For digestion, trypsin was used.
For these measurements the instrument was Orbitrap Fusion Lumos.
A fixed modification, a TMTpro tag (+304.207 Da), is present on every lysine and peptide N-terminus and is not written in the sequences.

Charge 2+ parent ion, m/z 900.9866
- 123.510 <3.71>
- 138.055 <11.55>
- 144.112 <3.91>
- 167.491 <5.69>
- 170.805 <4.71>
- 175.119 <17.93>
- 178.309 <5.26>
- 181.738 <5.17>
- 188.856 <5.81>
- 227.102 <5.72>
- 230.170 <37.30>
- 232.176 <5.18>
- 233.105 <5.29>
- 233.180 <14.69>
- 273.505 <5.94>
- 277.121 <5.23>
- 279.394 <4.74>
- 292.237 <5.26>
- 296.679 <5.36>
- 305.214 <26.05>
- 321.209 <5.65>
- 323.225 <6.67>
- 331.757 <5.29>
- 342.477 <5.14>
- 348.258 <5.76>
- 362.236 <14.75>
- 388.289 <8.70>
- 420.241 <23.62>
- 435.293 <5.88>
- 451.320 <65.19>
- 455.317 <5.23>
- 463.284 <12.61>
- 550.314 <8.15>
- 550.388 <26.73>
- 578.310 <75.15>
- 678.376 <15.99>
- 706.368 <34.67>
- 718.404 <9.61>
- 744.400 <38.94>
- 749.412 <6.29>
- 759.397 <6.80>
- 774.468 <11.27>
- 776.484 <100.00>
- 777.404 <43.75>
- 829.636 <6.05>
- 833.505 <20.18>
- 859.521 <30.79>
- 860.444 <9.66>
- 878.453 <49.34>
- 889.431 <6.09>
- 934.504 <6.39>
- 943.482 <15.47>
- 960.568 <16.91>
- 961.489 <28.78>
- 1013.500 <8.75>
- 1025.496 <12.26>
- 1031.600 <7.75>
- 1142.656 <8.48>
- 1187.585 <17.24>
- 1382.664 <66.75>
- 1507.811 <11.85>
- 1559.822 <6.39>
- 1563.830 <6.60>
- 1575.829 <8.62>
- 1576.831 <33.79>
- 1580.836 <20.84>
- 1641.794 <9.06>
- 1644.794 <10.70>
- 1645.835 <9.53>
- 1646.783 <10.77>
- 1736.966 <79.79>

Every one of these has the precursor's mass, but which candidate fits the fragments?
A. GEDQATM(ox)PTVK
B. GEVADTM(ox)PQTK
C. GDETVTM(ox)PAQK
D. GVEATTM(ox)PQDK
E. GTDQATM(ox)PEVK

Answer: E
The matched b and y ions number 3 for A, 2 for B, 2 for C, 2 for D and 10 for E.

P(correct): 0.99
Explained peaks: 305.214 (tag ion), 362.236 (b1), 435.293 (a2), 451.320 (y1), 463.284 (b2), 550.314 (a3), 550.388 (y2), 578.310 (b3), 678.376 (a4), 706.368 (b4), 749.412 (a5), 759.397 (b5-H2O), 776.484 (y4), 777.404 (b5), 859.521 (y5-CH4SO), 860.444 (b6-H2O), 878.453 (b6), 960.568 (y6-CH4SO), 961.489 (b7-CH4SO), 1025.496 (b7), 1031.600 (y7-CH4SO), 1187.585 (b9-CH4SO)